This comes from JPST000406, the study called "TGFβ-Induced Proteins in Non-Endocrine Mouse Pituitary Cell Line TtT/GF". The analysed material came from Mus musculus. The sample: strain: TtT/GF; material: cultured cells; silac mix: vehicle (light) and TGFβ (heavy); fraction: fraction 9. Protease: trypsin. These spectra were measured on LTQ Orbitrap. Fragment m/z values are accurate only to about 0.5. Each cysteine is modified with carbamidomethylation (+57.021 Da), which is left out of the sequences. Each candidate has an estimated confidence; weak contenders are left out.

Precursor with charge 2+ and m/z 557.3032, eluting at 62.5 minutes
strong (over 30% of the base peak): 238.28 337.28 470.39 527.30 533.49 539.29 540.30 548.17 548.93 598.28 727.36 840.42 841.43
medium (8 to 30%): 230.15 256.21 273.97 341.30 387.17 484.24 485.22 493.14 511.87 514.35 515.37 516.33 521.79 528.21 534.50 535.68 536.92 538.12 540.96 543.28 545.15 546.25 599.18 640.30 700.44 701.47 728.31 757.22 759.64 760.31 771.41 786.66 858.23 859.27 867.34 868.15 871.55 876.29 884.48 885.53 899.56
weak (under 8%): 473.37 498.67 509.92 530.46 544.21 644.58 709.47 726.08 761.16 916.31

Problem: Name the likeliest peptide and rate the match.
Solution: SSVLENFVGR(+6), very high, 99%

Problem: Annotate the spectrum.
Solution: 548.17 is precursor-18(2+), 727.36 is y6, 840.42 is y7, 238.28 is y2, 470.39 is y8(2+), 598.28 is y5, 841.43 is y7 iso1, 337.28 is y3, 728.31 is y6 iso1, 484.24 is y4, 599.18 is y5 iso1, 516.33 is b5, 387.17 is b4, 760.31 is b7-17, 273.97 is b3, 485.22 is y4 iso1, 916.31 is b9-17, 709.47 is y6-18

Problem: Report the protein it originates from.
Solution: Dynamin-1 (Dnm1, P39053), residues 45 to 54; number of other genes with the same peptide: 2.

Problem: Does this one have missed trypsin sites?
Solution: Zero missed sites.

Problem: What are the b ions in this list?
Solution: b3, b4 and b5.

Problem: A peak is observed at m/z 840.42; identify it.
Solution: It is y7 at m/z 840.42: the last 7 residues (LENFVGR), charge 1+.